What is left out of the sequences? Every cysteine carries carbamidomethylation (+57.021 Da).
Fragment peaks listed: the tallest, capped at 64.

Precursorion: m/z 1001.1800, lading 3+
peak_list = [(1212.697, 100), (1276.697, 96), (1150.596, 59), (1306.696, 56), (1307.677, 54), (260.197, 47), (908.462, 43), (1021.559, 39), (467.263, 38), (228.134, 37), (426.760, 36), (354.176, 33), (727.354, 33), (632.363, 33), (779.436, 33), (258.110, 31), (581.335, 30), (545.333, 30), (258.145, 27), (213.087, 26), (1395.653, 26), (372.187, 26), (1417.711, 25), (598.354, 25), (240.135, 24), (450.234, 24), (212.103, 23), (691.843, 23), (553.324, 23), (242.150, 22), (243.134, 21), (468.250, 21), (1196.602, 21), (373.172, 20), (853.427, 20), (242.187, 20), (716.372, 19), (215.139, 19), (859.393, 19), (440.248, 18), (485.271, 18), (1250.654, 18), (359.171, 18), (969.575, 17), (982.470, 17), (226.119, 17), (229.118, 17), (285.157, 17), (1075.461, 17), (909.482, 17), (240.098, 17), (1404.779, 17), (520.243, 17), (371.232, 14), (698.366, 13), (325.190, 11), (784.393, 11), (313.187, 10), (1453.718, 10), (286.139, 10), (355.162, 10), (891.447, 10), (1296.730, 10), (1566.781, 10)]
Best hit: KSISHYHETLGEALQGVELEFSGLDIK via the M+1 peak (85%)
Modifications: none
Share of listed intensity explained: 43%
From protein: Transmembrane 9 superfamily member 3 (TM9SF3, Q9HD45)
Location: 71-97
Observed mass: 3000.518 Da (M+1 peak)
Order not shown by the fragments: K1-Y6, T9-L10, G11-E12, G16-V17, G23-D25, I26-K27
Peak annotations: int(GEA-H2O) at 240.10, int(SGL-H2O) at 240.14, y2-H2O at 242.19, int(GEA) at 258.11, int(SGL) at 258.15, y2 at 260.20, int(QGV) at 285.16, int(GVE) at 286.14, int(ALQ) at 313.19, int(SGLD) at 373.17, y5 at 545.33, y6 at 632.36, b12++ at 691.84, b6-H2O at 698.37, b6 at 716.37, b13++ at 727.35, y7 at 779.44, b7 at 853.43, y8-NH3 at 891.45, y8 at 908.46, b8 at 982.47, y9 at 1021.56, y10 at 1150.60, b10 at 1196.60, y12 at 1306.70, y13-NH3 at 1417.71, b13 at 1453.72, b14 at 1566.78

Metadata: Species: Homo sapiens. Sample details: material: eutopic endometrial stromal cells; clinical group: control (no endometriosis); method: SILAC spike-in standard, Q Exactive LC-MS/MS. The proteins were cleaved with trypsin. Fragmentation by HCD.